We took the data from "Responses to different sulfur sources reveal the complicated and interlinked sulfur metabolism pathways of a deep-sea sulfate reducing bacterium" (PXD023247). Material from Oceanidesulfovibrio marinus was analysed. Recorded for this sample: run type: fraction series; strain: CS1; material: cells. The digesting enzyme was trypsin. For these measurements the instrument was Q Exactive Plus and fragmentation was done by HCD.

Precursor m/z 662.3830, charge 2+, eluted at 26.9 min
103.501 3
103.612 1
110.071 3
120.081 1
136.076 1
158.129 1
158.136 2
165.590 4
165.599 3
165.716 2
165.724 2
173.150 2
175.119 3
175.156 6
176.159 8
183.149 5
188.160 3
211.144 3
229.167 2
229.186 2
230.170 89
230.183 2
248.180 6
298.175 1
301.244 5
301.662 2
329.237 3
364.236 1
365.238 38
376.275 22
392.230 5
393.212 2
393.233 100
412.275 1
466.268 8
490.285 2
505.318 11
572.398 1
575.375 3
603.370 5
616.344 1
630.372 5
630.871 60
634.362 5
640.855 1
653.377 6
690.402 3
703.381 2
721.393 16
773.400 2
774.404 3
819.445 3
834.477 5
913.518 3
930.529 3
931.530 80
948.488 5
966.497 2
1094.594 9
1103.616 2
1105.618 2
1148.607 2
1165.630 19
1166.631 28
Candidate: (tmt)-YPLSEEK(tmt), 0.99
Theoretical neutral mass: 1322.7488 Da | Mass error: +2.0 ppm | Intensity explained: 66% | Cleavages seen: 6 of 6 | Residues the ladder does not order: none
Fragment assignments:
103.501 3 ?
103.612 1 ?
110.071 3 ?
120.081 1 ?
136.076 1 immonium Y
158.129 1 ?
158.136 2 ?
165.590 4 ?
165.599 3 ?
165.716 2 ?
165.724 2 ?
173.150 2 ?
175.119 3 ?
175.156 6 ?
176.159 8 ?
183.149 5 int(PL-CO)
188.160 3 ?
211.144 3 int(PL)
229.167 2 ?
229.186 2 ?
230.170 89 intact tag
230.183 2 ?
248.180 6 ?
298.175 1 int(PLS)
301.244 5 ?
301.662 2 ?
329.237 3 ?
364.236 1 ?
365.238 38 a1
376.275 22 y1
392.230 5 ?
393.212 2 ?
393.233 100 b1
412.275 1 ?
466.268 8 y6²⁺
490.285 2 b2
505.318 11 y2
572.398 1 ?
575.375 3 a3
603.370 5 b3
616.344 1 y3-H2O
630.372 5 ?
630.871 60 ?
634.362 5 y3
640.855 1 ?
653.377 6 p-H2O²⁺
690.402 3 b4
703.381 2 y4-H2O
721.393 16 y4
773.400 2 ?
774.404 3 ?
819.445 3 b5
834.477 5 y5
913.518 3 y6-H2O
930.529 3 ?
931.530 80 y6
948.488 5 b6
966.497 2 ?
1094.594 9 ?
1103.616 2 ?
1105.618 2 ?
1148.607 2 ?
1165.630 19 ?
1166.631 28 ?